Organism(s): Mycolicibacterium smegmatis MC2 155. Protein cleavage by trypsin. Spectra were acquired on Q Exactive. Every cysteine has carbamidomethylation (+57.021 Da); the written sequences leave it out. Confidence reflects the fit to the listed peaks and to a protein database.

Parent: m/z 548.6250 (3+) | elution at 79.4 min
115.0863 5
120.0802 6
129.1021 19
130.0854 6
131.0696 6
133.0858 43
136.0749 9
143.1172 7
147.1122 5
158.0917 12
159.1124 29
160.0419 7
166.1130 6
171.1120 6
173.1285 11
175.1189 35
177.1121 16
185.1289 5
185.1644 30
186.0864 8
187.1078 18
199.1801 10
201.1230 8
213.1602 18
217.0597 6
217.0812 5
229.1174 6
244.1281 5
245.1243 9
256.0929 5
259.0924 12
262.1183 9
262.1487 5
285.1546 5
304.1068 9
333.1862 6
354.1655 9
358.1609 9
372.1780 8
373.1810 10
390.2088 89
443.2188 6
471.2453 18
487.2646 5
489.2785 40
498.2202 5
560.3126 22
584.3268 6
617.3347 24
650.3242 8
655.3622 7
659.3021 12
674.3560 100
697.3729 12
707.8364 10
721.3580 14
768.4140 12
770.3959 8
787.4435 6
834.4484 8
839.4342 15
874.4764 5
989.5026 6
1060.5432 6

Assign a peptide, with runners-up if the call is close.
IVEELADSLGGAVGASR - secure

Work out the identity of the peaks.
143.12 = int(LG-CO); 158.09 = y1-NH3; 171.11 = int(LG); 173.13 = int(SL-CO); 175.12 = y1; 185.13 = int(LA); 185.16 = a2; 186.09 = int(GGA); 201.12 = int(SL); 213.16 = b2; 229.12 = int(VE); 245.12 = y2-NH3; 259.09 = int(EE); 262.15 = y2; 285.15 = int(GGAV); 333.19 = y3; 354.17 = int(EEL-H2O); 358.16 = int(VEE); 372.18 = int(EEL); 373.18 = y4-NH3; 390.21 = y4; 471.25 = b4; 489.28 = y5; 560.31 = y6; 584.33 = b5; 617.33 = y7; 655.36 = b6; 674.36 = y8; 707.84 = y15-NH3^2; 770.40 = b7; 787.44 = y9; 874.48 = y10; 989.50 = y11; 1060.54 = y12